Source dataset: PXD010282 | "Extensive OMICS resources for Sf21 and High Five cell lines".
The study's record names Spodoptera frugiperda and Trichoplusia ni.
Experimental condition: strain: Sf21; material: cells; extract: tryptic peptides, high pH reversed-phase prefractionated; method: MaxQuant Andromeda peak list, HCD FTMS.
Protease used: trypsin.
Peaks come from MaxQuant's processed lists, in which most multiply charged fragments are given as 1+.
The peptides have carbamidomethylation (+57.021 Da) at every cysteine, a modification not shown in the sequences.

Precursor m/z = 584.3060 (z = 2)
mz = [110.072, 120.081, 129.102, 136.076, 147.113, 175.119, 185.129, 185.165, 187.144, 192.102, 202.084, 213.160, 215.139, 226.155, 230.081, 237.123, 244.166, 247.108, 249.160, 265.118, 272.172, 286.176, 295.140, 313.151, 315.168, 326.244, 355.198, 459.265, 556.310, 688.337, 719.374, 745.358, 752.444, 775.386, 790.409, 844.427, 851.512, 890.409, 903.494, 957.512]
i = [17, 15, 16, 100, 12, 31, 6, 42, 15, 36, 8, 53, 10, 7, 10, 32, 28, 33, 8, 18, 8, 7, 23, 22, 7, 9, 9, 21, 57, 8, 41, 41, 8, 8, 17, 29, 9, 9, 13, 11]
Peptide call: YTLAYPSQPK (confidence 0.99)
Modified residues: none
Theoretical neutral mass: 1166.5972 Da
Precursor error: +0.2 ppm
Explained intensity: 55%
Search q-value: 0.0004
Assignments:
m/z 129.10: y1-H2O+
m/z 136.08: imm. Y
m/z 147.11: y1+
m/z 185.13: int(LA)
m/z 187.14: int(TL-CO)
m/z 215.14: int(TL)
m/z 226.16: y2-H2O+
m/z 237.12: a2+
m/z 244.17: y2+
m/z 247.11: b2-H2O+
m/z 265.12: b2+
m/z 286.18: int(TLA)
m/z 295.14: int(PSQ-H2O)
m/z 313.15: int(PSQ)
m/z 355.20: y3-NH3+
m/z 556.31: y5+
m/z 719.37: y6+
m/z 790.41: y7+
m/z 903.49: y8+